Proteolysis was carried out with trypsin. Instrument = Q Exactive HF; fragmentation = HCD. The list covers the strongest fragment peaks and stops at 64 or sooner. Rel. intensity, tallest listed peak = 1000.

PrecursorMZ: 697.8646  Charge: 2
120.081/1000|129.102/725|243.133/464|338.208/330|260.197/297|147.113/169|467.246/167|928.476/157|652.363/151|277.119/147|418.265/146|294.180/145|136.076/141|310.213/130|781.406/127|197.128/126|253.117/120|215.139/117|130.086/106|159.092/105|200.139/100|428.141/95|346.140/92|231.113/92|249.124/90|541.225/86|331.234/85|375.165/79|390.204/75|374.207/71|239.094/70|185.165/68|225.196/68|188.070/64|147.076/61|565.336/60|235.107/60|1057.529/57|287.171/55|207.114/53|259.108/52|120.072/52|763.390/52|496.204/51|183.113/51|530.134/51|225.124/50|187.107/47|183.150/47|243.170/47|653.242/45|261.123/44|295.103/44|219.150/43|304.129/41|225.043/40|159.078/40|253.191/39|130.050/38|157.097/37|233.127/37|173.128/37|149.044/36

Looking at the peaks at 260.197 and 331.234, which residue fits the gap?
Gap: 71.037 | Match: alanine (A) | Residue mass: 71.037

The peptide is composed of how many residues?
The peptide is 12 residues long.

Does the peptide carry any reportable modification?
Yes. On the peptide: cyclisation to pyroglutamate on the N-terminus.

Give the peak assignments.
- 260.197: y2
- 331.234: y3
- 418.265: y4
- 565.336: y5
- 652.363: y6
- 781.406: y7
- 928.476: y8
- 1057.529: y9
- 225.124: b2
- 338.208: b3
- 467.246: b4
- 243.170: y2-NH3
- 763.390: y7-H2O
- 207.114: b2-H2O
- 197.128: a2
- 310.213: a3
- 159.078: internal SA
- 200.139: internal AK
- 215.139: internal LE-CO
- 235.107: internal SF
- 243.133: internal LE
- 249.124: internal EF-CO
- 259.108: internal EF-H2O
- 277.119: internal EF
- 287.171: internal SAK
- 390.204: internal LEF
- 120.081: imm. F

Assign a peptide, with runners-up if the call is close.
* [Gln->pyro-Glu]-QLLEFESFSAKL, probability 0.99

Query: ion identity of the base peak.
The identity of the m/z 120.081 peak is imm. F: the immonium ion of phenylalanine.